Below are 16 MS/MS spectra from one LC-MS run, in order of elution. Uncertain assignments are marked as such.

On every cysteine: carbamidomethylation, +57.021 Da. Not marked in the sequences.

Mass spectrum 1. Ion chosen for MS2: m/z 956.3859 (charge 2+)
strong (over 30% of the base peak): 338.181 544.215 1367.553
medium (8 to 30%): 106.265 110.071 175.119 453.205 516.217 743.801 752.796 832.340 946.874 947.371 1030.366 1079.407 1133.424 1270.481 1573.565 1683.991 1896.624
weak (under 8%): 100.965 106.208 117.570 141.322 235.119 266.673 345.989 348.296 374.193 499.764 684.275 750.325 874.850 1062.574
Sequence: YAGDHPHGEDYSEDYR picked at isotope +1 (99%)
Mods: none | Species: Marchantia polymorpha | Observed mass: 1910.757 Da (M+1 peak)
Marked peaks: {"110.071": "Imm-H", "175.119": "y1", "235.119": "int HP", "338.181": "y2", "453.205": "y3", "516.217": "a5", "544.215": "b5", "684.275": "y11 2+", "743.801": "y12-H2O 2+", "752.796": "y12 2+", "832.340": "y6", "946.874": "precursor-H2O 2+", "947.371": "y7", "1079.407": "b10", "1133.424": "y9", "1270.481": "y10", "1367.553": "y11", "1573.565": "b14"}

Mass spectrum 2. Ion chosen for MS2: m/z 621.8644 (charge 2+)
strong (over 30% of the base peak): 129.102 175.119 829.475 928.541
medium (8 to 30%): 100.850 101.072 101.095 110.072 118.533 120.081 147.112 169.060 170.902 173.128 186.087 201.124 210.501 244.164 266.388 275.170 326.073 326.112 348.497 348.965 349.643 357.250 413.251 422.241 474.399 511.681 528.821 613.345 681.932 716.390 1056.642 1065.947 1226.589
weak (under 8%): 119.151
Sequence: GQKVLNTGSPIK picked at isotope +1 (99%)
Mods: none | Species: Marchantia polymorpha | Observed mass: 1241.714 Da (M+1 peak)
Marked peaks: {"101.072": "Imm-Q", "129.102": "y1-H2O", "147.112": "y1", "169.060": "b2-NH3", "186.087": "b2", "357.250": "y3", "413.251": "b4", "528.821": "y10 2+", "716.390": "y7", "829.475": "y8", "928.541": "y9", "1056.642": "y10"}

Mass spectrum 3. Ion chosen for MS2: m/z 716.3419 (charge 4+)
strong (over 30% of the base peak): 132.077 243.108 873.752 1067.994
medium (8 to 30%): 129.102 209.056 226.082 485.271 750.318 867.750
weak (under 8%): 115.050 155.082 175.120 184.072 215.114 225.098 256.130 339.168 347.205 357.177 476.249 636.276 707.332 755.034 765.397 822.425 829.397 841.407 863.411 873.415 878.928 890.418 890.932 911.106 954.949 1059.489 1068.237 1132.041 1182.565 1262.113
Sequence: NQPGTTKPEEGERQPYSVLNCEATR picked at isotope +1 (99%)
Mods: only the fixed ones | Species: Marchantia polymorpha | Observed mass: 2861.338 Da (M+1 peak)
Marked peaks: {"155.082": "int PG", "175.120": "y1", "215.114": "a2", "225.098": "b2-H2O", "226.082": "b2-NH3", "243.108": "b2", "256.130": "int PGT", "347.205": "y3", "357.177": "int PGTT", "476.249": "y4", "485.271": "int PGTTK", "636.276": "y5", "750.318": "y6", "755.034": "y19 3+", "841.407": "y22 3+", "863.411": "y7", "873.752": "y23 3+", "890.418": "y15 2+", "954.949": "y16 2+", "1059.489": "y18-NH3 2+", "1067.994": "y18 2+", "1132.041": "y19 2+", "1182.565": "y20 2+"}

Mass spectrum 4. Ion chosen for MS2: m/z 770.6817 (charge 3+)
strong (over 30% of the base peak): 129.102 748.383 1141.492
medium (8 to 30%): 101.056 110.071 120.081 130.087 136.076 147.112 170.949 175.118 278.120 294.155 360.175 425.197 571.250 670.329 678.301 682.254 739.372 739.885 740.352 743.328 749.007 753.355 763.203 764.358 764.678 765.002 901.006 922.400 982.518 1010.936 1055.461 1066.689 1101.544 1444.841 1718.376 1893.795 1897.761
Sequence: KCIEM[+15.9949]FTEISENKEEYDK picked at isotope +1 (80%)
Observed mass: 2309.023 Da (M+1 peak)
Marked peaks: {"120.081": "Imm-F", "129.102": "y1-H2O", "130.087": "y1-NH3", "136.076": "Imm-Y", "147.112": "y1", "425.197": "y3", "571.250": "y9 2+", "678.301": "b5", "749.007": "precursor-CH4SO 3+", "764.358": "precursor-H2O 3+", "764.678": "precursor-NH3 3+", "1010.936": "y16 2+", "1055.461": "b8", "1141.492": "y9"}

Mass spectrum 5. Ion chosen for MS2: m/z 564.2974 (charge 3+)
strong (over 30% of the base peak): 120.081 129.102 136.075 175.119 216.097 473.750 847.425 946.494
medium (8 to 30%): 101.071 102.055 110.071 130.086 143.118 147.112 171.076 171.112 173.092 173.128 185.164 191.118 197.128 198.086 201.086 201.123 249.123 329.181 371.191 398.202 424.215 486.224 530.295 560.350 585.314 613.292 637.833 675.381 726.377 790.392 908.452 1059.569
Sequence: QSSLSQIVGDDGSLKR picked at isotope +1 (99%)
Mods: none | Species: Marchantia polymorpha | Observed mass: 1689.870 Da (M+1 peak)
Marked peaks: {"101.071": "a1", "173.128": "int SL-CO", "175.119": "y1", "198.086": "b2-H2O", "201.123": "int SL", "216.097": "b2", "329.181": "int LSQ", "398.202": "b4-H2O", "424.215": "y8 2+", "473.750": "y9 2+", "530.295": "y10 2+", "560.350": "y5", "585.314": "y11-H2O 2+", "613.292": "b6-H2O", "637.833": "y12 2+", "675.381": "y6", "726.377": "b7-H2O", "847.425": "y8", "946.494": "y9", "1059.569": "y10"}

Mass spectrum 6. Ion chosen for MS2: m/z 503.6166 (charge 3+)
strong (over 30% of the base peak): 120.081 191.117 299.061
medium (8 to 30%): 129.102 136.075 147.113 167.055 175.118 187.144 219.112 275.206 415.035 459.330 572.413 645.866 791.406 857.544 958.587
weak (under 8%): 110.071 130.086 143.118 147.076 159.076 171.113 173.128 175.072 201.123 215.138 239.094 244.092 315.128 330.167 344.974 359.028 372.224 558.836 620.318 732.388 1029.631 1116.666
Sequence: FASSSATGDILAIKK (99%)
Mods: none | Species: Marchantia polymorpha | Observed mass: 1507.828 Da | Cleavage: one end was not made by the enzyme
Marked peaks: {"120.081": "Imm-F", "129.102": "y1-H2O", "130.086": "y1-NH3", "147.076": "int SS-CO", "147.113": "y1", "159.076": "int AS", "175.072": "int SS", "191.117": "a2", "219.112": "b2", "275.206": "y2", "459.330": "y4", "558.836": "y11 2+", "572.413": "y5", "645.866": "y13 2+", "857.544": "y8", "958.587": "y9", "1029.631": "y10", "1116.666": "y11"}

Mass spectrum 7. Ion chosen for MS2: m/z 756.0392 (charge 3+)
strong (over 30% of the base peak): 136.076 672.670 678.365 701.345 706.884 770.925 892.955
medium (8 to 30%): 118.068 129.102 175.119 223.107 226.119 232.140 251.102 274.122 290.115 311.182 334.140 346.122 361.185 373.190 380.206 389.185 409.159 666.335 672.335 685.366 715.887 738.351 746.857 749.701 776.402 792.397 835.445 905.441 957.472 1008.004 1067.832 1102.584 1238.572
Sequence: YSTEDEGKPSIIADRLEEGR picked at isotope +1 (99%)
Mods: none | Species: Marchantia polymorpha | Observed mass: 2265.096 Da (M+1 peak)
Marked peaks: {"136.076": "Imm-Y", "175.119": "y1", "223.107": "a2", "232.140": "y2", "251.102": "b2", "334.140": "b3-H2O", "346.122": "int TED", "361.185": "y3", "380.206": "y6 2+", "672.335": "y18 3+", "672.670": "y18 3+ iso1", "678.365": "y12 2+", "701.345": "y19 3+", "749.701": "precursor-H2O 3+", "770.925": "y14 2+", "835.445": "y15 2+", "892.955": "y16 2+", "957.472": "y17 2+", "1008.004": "y18 2+"}

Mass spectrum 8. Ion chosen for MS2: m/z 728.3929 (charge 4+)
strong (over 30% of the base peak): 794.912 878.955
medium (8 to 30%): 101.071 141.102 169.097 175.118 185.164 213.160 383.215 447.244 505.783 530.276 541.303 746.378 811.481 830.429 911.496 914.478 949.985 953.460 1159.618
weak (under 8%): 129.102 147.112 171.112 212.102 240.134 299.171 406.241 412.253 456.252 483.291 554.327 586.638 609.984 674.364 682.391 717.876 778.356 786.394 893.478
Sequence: VLAQAAGATQVAAPAPGSTSPNHPGAAAGLVR picked at isotope +2 (99%)
Mods: none | Species: Marchantia polymorpha | Observed mass: 2909.542 Da (M+2 peak)
Marked peaks: {"101.071": "Imm-Q", "141.102": "int AP-CO", "169.097": "int AP", "171.112": "int VA", "175.118": "y1", "185.164": "a2", "212.102": "int PN", "213.160": "b2", "240.134": "int AAP", "299.171": "int QVA", "406.241": "y9 2+", "412.253": "b4", "483.291": "b5", "530.276": "y17 3+", "554.327": "b6", "609.984": "y20 3+", "674.364": "y14 2+", "682.391": "b8", "717.876": "y15 2+", "746.378": "y16 2+", "786.394": "y17-NH3 2+", "794.912": "y17 2+", "811.481": "y9", "830.429": "y18 2+", "878.955": "y19 2+", "893.478": "b10-H2O", "911.496": "b10", "914.478": "y20 2+", "949.985": "y21 2+", "1159.618": "y12"}

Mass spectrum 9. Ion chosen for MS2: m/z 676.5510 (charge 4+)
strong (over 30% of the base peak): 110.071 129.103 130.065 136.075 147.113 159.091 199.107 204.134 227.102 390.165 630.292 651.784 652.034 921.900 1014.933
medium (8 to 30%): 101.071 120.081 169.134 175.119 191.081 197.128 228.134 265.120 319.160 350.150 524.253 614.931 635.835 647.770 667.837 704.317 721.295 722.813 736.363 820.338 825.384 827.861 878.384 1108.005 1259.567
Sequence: VPEYWWSTEEHPDTPKEGSEN[+0.9840]GK (99%)
Mods: deamidation on N21 | Species: Marchantia polymorpha | Observed mass: 2702.175 Da
Marked peaks: {"110.071": "Imm-H", "129.103": "y1-H2O", "136.075": "Imm-Y", "147.113": "y1", "159.091": "Imm-W", "169.134": "a2", "197.128": "b2", "199.107": "int TP", "204.134": "y2", "227.102": "int PE", "319.160": "y3", "350.150": "int YW", "390.165": "int PEY", "524.253": "y10 2+", "614.931": "y17 3+", "630.292": "y12 2+", "651.784": "y22 4+", "652.034": "y22 4+ iso1", "721.295": "y7", "722.813": "b11 2+", "827.861": "y15 2+", "878.384": "y16 2+", "921.900": "y17 2+", "1014.933": "y18 2+", "1259.567": "y12"}

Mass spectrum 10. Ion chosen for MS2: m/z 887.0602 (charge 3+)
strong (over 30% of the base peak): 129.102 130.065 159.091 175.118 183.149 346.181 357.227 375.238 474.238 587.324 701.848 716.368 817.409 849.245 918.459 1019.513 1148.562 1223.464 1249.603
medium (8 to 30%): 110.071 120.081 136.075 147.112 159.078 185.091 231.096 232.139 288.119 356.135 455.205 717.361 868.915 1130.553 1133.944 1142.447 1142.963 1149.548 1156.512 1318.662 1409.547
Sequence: KFVPCGDGSCDWTETTTELQNGR picked at isotope +1 (99%)
Mods: only the fixed ones | Observed mass: 2658.159 Da (M+1 peak)
Marked peaks: {"120.081": "Imm-F", "159.091": "Imm-W", "175.118": "y1", "231.096": "int TE", "232.139": "y2", "346.181": "y3", "357.227": "b3-H2O", "375.238": "b3", "474.238": "y4", "587.324": "y5", "716.368": "y6", "817.409": "y7", "918.459": "y8", "1019.513": "y9", "1130.553": "y10-H2O", "1133.944": "y20-NH3 2+", "1142.447": "y20 2+", "1148.562": "y10", "1223.464": "b11", "1249.603": "y11", "1409.547": "b12"}

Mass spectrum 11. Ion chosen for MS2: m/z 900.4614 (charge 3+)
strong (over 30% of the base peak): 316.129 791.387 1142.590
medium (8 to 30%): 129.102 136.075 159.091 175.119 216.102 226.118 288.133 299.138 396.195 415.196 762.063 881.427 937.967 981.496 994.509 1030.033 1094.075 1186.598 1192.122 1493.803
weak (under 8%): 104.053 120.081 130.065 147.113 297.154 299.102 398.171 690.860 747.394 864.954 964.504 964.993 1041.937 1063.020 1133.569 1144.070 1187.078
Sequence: WEVPQALISRPSETEALPSASSSAGK picked at isotope +1 (90%)
Mods: none | Species: Marchantia polymorpha | Observed mass: 2698.362 Da (M+1 peak)
Marked peaks: {"129.102": "y1-H2O", "147.113": "y1", "159.091": "Imm-W", "226.118": "int PQ", "288.133": "a2", "297.154": "int PQA", "316.129": "b2", "396.195": "y9 2+", "415.196": "b3", "747.394": "b13 2+", "762.063": "y23 3+", "791.387": "y9", "881.427": "y18 2+", "937.967": "y19 2+", "994.509": "y20 2+", "1030.033": "y21 2+", "1094.075": "y22 2+", "1133.569": "y23-H2O 2+", "1142.590": "y23 2+", "1192.122": "y24 2+", "1493.803": "b13"}

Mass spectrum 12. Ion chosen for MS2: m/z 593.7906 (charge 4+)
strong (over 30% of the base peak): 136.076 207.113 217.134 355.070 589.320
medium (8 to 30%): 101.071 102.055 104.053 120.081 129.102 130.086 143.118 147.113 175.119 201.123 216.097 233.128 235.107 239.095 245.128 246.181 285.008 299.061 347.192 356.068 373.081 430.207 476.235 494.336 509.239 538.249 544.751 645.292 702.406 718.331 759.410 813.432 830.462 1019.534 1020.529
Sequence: AYPFTDEKVEEMTQILEAEK picked at isotope +1 (90%)
Mods: none | Observed mass: 2371.133 Da (M+1 peak)
Marked peaks: {"101.071": "Imm-Q", "102.055": "Imm-E", "104.053": "Imm-M", "120.081": "Imm-F", "129.102": "y1-H2O", "130.086": "y1-NH3", "136.076": "Imm-Y", "147.113": "y1", "207.113": "a2", "217.134": "int PF-CO", "235.107": "b2", "245.128": "int PF", "347.192": "y3", "476.235": "y4", "509.239": "int YPFT", "589.320": "y5", "702.406": "y6", "813.432": "y7-NH3", "830.462": "y7"}

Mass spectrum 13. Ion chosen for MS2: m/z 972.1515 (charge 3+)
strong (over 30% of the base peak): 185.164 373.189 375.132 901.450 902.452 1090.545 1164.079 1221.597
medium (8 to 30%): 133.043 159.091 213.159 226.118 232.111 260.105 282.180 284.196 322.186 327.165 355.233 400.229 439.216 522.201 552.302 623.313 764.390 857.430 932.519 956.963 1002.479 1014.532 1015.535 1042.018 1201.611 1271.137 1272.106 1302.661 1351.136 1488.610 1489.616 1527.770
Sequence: IVCVDFPGLGLSDRPGIDYTADLYEK picked at isotope +1 (90%)
Mods: only the fixed ones | Species: Marchantia polymorpha | Observed mass: 2913.433 Da (M+1 peak)
Marked peaks: {"133.043": "Imm-C(cam)", "185.164": "a2", "213.159": "b2", "232.111": "int VC-CO", "260.105": "int VC", "284.196": "int LGL", "373.189": "b3", "375.132": "int CVD", "439.216": "y3", "522.201": "int CVDF", "552.302": "y4", "956.963": "y17 2+", "1002.479": "y8", "1042.018": "y19 2+", "1090.545": "y20 2+", "1164.079": "y21 2+", "1221.597": "y22 2+", "1271.137": "y23 2+", "1351.136": "y24 2+"}

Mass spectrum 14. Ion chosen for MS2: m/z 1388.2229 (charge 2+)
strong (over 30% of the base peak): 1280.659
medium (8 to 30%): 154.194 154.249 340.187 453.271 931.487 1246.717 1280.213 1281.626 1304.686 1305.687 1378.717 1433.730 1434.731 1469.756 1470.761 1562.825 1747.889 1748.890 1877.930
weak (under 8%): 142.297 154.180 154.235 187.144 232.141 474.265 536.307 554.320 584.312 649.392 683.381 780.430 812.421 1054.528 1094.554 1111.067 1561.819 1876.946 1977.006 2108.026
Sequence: TIPLEIMVEGEKEPIYGGTLEELGR picked at isotope +2 (90%)
Mods: none | Observed mass: 2774.431 Da (M+2 peak)
Marked peaks: {"187.144": "a2", "232.141": "y2", "340.187": "int PLE", "453.271": "int IPLE", "474.265": "y4", "536.307": "b5-H2O", "554.320": "b5", "584.312": "int PLEIM", "649.392": "b6-H2O", "683.381": "int PLEIMV", "780.430": "b7-H2O", "931.487": "y9", "1094.554": "y10", "1304.686": "y12", "1305.687": "y12 iso1", "1378.717": "precursor-NH3 2+", "1433.730": "y13", "1434.731": "y13 iso1", "1469.756": "b13", "1470.761": "b13 iso1", "1561.819": "y14", "1562.825": "y14 iso1", "1747.889": "y16", "1748.890": "y16 iso1", "1876.946": "y17"}

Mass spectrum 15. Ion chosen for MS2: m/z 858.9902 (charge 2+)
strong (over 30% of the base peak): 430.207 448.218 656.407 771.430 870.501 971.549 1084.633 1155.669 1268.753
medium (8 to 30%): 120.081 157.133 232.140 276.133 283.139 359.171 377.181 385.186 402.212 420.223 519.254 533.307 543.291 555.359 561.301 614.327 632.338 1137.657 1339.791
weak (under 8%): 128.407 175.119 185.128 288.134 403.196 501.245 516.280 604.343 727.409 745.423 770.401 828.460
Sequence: AGFTAIALTVDTPILGR picked at isotope +1 (99%)
Mods: none | Observed mass: 1715.966 Da (M+1 peak)
Marked peaks: {"120.081": "Imm-F", "157.133": "int AI-CO", "175.119": "y1", "185.128": "int AI", "232.140": "y2", "276.133": "b3", "359.171": "b4-H2O", "377.181": "b4", "420.223": "a5", "430.207": "b5-H2O", "448.218": "b5", "533.307": "a6", "543.291": "b6-H2O", "555.359": "y5", "561.301": "b6", "604.343": "a7", "614.327": "b7-H2O", "632.338": "b7", "656.407": "y6", "727.409": "b8-H2O", "745.423": "b8", "771.430": "y7", "828.460": "b9-H2O", "870.501": "y8", "971.549": "y9", "1084.633": "y10", "1137.657": "y11-H2O", "1155.669": "y11", "1268.753": "y12", "1339.791": "y13"}

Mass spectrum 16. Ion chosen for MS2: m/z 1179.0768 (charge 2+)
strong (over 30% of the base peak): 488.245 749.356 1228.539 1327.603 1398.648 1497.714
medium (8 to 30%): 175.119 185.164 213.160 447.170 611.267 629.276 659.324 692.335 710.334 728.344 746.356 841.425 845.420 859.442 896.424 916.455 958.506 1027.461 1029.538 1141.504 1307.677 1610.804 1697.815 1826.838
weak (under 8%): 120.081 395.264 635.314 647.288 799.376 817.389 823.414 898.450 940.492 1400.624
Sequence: IVSTEESLVAVSNMFGGFPSER picked at isotope +1 (99%)
Mods: none | Species: Marchantia polymorpha | Observed mass: 2356.139 Da (M+1 peak)
Marked peaks: {"120.081": "Imm-F", "175.119": "y1", "185.164": "a2", "213.160": "b2", "447.170": "int STEE", "488.245": "y4", "635.314": "y5", "659.324": "b6", "692.335": "y6", "728.344": "b7-H2O", "746.356": "b7", "749.356": "y7", "841.425": "b8-H2O", "859.442": "b8", "896.424": "y8", "940.492": "b9-H2O", "958.506": "b9", "1027.461": "y9", "1029.538": "b10", "1141.504": "y10", "1228.539": "y11", "1327.603": "y12", "1398.648": "y13", "1497.714": "y14", "1610.804": "y15", "1697.815": "y16"}

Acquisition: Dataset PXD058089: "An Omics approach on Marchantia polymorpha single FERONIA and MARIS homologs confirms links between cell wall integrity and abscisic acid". organism=Marchantia polymorpha. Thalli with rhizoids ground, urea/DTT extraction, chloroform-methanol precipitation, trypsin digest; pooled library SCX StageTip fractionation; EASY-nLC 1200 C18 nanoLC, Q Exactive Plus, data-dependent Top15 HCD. Conditions of this sample: run type: fraction series; material: thallus with rhizoids; pooled conditions: Tak-1, Tak-2, Mpfer-1, Mpmri-1; extract: strong cation exchange fractionation; fraction: SCX fraction 8. The protease here was trypsin. Peptides were fragmented with HCD and the spectra were recorded on Q Exactive Plus.